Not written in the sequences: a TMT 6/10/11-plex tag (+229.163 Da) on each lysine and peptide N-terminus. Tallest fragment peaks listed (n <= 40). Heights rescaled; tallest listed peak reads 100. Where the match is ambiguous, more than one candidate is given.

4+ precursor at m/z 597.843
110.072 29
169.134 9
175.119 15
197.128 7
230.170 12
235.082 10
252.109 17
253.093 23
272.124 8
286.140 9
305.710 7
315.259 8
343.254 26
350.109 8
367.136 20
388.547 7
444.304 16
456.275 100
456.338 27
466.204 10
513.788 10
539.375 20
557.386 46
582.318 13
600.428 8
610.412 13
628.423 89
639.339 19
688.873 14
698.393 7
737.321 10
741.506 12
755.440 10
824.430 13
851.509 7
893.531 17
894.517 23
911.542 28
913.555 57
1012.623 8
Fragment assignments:
| m/z | ion |
|---|---|
| 175.119 | y1 +R |
| 444.304 | y3 +RL |
| 911.542 | y8 |
| 456.275 | y8(2+) |
| 513.788 | y9(2+) +D |
| 582.318 | y10(2+) +H |
| 388.547 | y10(3+) |
| 639.339 | y11(2+) +N |
| 688.873 | y12(2+) +V |
| 824.430 | y15(2+) +GDV |
| 343.254 | b1 +L |
| 456.338 | b2 +I |
| 557.386 | b3 +T |
| 628.423 | b4 +A |
| 741.506 | b5 +I |
| 913.555 | b7 +GD |
| 1012.623 | b8 +V |
| 698.393 | y6-17 |
| 893.531 | y8-18 |
| 894.517 | y8-17 |
| 539.375 | b3-18 |
| 610.412 | b4-18 |
| 315.259 | a1 |
| 600.428 | a4 |
| 169.134 | PV-28 internal |
| 197.128 | PV internal |
| 252.109 | NH internal |
| 253.093 | HD internal |
| 272.124 | GDV internal |
| 286.140 | IGD internal |
| 367.136 | NHD internal |
| 466.204 | VNHD internal |
| 110.072 | imm H |
| 230.170 | tag ion |
Possible peptides: {"LITAIGDVVNHDPVVGDRLR": "99%"}
PTMs: only the fixed ones; Chemical formula: C102[13C]4H179N30[15N]O31; Neutral mass: 2387.343 Da; Residues the ladder does not order: G6-D7, P13-D17, R18-L19

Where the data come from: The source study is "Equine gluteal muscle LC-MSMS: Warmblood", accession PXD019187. The sample comes from Equus caballus. The study asks which molecular changes drive myofibrillar myopathy (MFM) in Warmblood horses. Gluteus medius biopsies from 5 MFM and 4 control Warmblood horses were profiled by TMT10 quantitative proteomics alongside a separate mRNA-seq dataset. Experimental condition: strain: Warmblood; material: gluteus medius muscle; mixed groups: myofibrillar myopathy and control horses in one TMT10 set; extract: RIPA buffer protein extract, tryptic peptides. The peptides come from proteins digested with trypsin. Acquired on Q Exactive HF.